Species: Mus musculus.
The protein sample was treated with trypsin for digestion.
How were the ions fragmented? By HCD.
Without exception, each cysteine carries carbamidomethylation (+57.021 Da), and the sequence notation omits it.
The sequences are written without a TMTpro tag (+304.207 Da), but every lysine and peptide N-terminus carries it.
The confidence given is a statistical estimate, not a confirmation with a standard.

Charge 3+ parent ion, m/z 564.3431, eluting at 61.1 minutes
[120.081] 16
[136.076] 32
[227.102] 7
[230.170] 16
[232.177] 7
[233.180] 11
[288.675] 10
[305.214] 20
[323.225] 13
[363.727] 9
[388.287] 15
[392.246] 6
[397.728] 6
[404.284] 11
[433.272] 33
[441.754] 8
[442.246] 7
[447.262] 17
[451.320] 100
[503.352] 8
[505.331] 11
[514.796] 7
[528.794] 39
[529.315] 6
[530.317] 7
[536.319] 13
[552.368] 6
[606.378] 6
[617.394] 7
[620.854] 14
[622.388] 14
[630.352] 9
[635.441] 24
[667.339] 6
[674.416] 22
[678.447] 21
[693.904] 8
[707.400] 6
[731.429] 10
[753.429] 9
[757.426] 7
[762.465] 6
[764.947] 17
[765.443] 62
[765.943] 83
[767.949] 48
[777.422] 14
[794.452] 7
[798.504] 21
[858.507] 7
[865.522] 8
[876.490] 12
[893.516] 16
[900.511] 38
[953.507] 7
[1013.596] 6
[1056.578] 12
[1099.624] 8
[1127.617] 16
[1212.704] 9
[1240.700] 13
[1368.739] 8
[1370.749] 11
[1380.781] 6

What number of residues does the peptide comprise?
9 residues.

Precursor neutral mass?
That works out to 1690.007 Da: (m/z − 1.00728) × 3.

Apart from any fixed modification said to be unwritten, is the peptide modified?
No modifications to list.

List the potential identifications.
1. RDAFVYAIK (very high, 99%)

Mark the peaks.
[(451.32, "y1"), (635.44, "y3"), (798.50, "y4"), (288.68, "b2++"), (794.45, "b4"), (397.73, "b4++"), (893.52, "b5"), (447.26, "b5++"), (1056.58, "b6"), (528.79, "b6++"), (1127.62, "b7"), (1240.70, "b8"), (620.85, "b8++"), (1212.70, "y8-H2O"), (630.35, "b3-NH3"), (777.42, "b4-NH3"), (876.49, "b5-NH3"), (865.52, "a5"), (1099.62, "a7"), (120.08, "immonium F"), (136.08, "immonium Y"), (305.21, "tag ion")]

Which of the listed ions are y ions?
y1, y3 and y4.